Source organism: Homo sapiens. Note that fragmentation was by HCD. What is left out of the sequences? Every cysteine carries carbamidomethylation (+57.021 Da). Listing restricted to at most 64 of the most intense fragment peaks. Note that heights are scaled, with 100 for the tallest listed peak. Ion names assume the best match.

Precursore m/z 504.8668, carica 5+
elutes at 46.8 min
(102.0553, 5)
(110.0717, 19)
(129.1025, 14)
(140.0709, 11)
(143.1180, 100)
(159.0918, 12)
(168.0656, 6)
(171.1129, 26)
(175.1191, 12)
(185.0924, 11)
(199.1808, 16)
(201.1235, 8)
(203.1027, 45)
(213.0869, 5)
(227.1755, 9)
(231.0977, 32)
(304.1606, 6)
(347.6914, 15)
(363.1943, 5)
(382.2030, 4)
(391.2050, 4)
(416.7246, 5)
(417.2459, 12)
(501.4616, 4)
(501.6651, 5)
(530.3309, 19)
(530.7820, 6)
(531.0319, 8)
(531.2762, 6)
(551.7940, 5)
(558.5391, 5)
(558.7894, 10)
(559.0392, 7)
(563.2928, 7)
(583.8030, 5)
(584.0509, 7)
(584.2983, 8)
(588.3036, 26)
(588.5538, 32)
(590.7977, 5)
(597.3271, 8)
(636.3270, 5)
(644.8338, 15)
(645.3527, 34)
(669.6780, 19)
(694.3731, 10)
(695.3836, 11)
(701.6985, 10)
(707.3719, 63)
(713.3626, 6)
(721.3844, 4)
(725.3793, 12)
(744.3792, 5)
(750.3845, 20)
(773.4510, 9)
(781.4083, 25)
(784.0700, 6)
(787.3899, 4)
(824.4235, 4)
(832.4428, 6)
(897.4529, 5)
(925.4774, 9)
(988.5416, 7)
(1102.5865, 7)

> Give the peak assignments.
a2 at 143.1180 | y18³⁺ at 707.3719 | int(TE-CO) at 203.1027 | y5 at 645.3527 | int(TE) at 231.0977 | b2 at 171.1129 | y19³⁺ at 750.3845 | immonium H at 110.0717 | y4 at 530.3309 | y17³⁺ at 669.6780 | int(LL-CO) at 199.1808 | y10²⁺ at 644.8338 | immonium W at 159.0918 | y1 at 175.1191 | y3 at 417.2459 | y6 at 773.4510 | int(LL) at 227.1755 | int(VT) at 201.1235 | y9 at 1102.5865 | y8 at 988.5416 | y20³⁺ at 784.0700 | y2 at 304.1606 | y11²⁺ at 713.3626 | immonium E at 102.0553 | precursor-NH3⁵⁺ iso1 at 501.6651 | y9²⁺ at 551.7940 | y15²⁺ at 897.4529 | y10-NH3²⁺ at 636.3270 | int(TE-H2O) at 213.0869 | precursor-NH3⁵⁺ at 501.4616

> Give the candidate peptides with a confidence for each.
1. AVTELGRPAAEHWNSQKDLLER: near certain

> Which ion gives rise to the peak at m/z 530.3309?
You are looking at y4 at m/z 530.3309, which corresponds to the last 4 residues (LLER), charge 1+.